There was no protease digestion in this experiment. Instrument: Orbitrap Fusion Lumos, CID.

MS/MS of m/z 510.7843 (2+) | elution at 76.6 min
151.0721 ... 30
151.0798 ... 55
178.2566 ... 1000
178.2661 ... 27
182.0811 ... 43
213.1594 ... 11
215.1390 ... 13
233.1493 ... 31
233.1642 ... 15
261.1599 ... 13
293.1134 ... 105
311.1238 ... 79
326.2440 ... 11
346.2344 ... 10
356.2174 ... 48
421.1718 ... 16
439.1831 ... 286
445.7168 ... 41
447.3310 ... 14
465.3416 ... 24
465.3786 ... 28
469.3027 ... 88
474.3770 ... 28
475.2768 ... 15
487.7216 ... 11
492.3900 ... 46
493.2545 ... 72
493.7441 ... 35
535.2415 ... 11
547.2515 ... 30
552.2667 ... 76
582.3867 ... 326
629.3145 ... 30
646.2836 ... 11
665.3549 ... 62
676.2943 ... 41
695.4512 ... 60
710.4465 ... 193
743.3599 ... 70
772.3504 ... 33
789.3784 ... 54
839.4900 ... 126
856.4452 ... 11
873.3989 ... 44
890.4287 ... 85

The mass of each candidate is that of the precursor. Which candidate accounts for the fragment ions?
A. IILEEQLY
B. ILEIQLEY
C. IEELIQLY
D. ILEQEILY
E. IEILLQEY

(E)
Matched b and y ion counts: 4 for A, 8 for B, 2 for C, 4 for D and 10 for E.

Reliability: very high
Interpreted peaks:
y1	182.0811
a2	215.1390
y2-H2O	293.1134
y2	311.1238
b3	356.2174
y3-H2O	421.1718
y3	439.1831
b4	469.3027
y4-NH3	535.2415
y4	552.2667
b5	582.3867
y5	665.3549
b6	710.4465
b7	839.4900